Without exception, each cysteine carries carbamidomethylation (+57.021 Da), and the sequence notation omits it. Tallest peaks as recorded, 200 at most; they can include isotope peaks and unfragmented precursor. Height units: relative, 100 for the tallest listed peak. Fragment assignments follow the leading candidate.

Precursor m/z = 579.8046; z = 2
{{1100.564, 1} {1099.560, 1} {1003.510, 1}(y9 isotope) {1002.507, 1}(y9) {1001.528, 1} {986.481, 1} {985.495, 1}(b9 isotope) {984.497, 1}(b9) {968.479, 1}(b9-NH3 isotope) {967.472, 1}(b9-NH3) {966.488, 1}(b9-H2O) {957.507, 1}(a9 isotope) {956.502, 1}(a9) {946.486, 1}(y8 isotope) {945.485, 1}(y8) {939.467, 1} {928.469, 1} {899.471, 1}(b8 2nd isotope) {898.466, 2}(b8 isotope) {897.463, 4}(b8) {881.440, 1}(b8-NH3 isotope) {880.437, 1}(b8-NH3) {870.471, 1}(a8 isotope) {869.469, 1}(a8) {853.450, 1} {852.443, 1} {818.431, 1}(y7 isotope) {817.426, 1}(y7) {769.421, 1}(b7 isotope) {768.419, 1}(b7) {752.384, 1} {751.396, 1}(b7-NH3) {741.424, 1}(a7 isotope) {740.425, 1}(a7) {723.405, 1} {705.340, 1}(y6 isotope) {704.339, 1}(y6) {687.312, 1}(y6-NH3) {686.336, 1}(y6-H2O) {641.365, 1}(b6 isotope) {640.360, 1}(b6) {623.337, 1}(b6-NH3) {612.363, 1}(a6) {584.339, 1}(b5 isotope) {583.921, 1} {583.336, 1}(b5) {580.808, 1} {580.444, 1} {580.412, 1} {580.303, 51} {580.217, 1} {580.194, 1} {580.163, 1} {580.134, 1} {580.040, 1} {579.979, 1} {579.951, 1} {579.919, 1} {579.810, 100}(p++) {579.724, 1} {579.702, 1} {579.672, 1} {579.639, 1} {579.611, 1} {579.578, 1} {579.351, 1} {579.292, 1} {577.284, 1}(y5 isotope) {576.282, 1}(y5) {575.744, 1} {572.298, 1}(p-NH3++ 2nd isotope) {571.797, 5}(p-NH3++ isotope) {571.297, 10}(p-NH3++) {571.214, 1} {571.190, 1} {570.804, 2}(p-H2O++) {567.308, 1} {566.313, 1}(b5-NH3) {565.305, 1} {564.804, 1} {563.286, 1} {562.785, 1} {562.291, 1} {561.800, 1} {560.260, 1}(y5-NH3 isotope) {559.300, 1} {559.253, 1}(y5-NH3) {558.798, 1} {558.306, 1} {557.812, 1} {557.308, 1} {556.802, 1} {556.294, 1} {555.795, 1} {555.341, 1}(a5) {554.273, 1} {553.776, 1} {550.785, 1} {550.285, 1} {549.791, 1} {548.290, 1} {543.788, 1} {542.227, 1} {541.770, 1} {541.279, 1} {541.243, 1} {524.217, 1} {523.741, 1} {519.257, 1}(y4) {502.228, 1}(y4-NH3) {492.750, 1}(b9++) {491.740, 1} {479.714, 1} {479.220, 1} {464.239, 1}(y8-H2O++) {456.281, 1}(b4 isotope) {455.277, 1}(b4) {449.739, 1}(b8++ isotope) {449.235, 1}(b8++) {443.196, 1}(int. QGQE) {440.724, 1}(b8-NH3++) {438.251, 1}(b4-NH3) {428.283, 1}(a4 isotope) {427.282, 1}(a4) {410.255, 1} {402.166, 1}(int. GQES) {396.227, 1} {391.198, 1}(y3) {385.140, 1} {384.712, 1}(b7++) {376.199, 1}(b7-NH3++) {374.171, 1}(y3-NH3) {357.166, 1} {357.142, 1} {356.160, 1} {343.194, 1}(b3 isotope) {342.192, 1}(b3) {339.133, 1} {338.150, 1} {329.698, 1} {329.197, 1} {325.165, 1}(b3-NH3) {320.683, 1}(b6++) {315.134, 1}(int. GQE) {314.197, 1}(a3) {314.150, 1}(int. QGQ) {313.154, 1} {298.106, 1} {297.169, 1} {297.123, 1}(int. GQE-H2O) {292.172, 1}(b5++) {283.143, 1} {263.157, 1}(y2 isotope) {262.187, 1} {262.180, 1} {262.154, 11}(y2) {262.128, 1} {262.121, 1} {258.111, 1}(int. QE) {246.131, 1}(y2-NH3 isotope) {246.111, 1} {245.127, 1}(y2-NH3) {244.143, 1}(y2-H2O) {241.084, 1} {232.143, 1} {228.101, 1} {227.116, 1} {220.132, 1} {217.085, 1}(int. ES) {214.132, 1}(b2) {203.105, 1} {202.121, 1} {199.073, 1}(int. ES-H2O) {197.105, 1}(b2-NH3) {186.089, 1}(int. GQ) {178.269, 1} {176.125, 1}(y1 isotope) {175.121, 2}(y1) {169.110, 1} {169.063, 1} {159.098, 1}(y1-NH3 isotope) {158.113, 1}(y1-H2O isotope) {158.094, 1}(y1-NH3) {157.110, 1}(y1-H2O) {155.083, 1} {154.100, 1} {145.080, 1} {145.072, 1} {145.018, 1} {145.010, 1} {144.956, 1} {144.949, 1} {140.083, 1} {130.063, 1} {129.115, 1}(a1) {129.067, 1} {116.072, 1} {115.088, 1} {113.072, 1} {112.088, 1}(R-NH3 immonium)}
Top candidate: RGQIQGQESR
Confidence: confident, 99%
Mods: none
Chemical formula: C45H79N19O17
Calculated monoisotopic mass: 1157.5901 Da
Share of listed intensity explained: 70%
Bonds covered: 9 of 9
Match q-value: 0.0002
From protein: Elongation factor G (fusA, Q2K9L9)
Protein's organism: Rhizobium etli

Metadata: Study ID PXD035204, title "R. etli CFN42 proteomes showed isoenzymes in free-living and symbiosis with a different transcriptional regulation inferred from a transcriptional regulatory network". The sample material stems from Rhizobium etli CFN 42. Recorded for this sample: strain: CFN42; material: bacteroids from root nodules; setting: symbiosis with Phaseolus vulgaris; time: 18 days post-inoculation. The proteins had been digested by trypsin. Fragment spectra were generated by HCD and measured on LTQ.